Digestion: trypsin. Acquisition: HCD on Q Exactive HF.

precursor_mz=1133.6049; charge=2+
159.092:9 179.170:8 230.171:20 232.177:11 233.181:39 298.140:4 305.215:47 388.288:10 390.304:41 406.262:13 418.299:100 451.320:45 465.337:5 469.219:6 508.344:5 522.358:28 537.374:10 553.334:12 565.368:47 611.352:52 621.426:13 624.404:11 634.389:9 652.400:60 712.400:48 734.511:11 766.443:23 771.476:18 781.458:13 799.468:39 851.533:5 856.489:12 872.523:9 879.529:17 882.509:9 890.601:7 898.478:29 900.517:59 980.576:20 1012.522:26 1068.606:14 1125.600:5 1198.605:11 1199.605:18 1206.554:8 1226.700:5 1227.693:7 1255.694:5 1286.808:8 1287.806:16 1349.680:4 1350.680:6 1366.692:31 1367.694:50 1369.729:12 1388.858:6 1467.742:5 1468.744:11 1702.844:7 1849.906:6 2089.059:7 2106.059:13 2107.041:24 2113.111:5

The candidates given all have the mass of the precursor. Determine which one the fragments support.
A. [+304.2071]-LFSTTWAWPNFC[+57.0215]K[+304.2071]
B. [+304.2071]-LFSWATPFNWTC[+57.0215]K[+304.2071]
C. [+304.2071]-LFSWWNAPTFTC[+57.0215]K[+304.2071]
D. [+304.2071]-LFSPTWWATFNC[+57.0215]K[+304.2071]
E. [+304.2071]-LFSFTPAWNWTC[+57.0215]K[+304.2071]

Choice E ([+304.2071]-LFSFTPAWNWTC[+57.0215]K[+304.2071]). Matched b and y ions stand at 5 for A, 8 for B, 6 for C, 5 for D and 14 for E.

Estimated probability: 0.99
Peak annotations: {"y1": 451.320, "y2": 611.352, "y3": 712.400, "y4": 898.478, "y5": 1012.522, "y6": 1198.605, "y8": 1366.692, "y9": 1467.742, "b1": 418.299, "b2": 565.368, "b3": 652.400, "b4": 799.468, "b5": 900.517, "b7": 1068.606, "b3-H2O": 634.389, "b4-H2O": 781.458, "b5-H2O": 882.509, "a1": 390.304, "a2": 537.374, "a3": 624.404, "a4": 771.476, "a5": 872.523, "int. PAWN": 469.219, "Imm-W": 159.092, "intact tag": 305.215, "y8 isotope": 1367.694}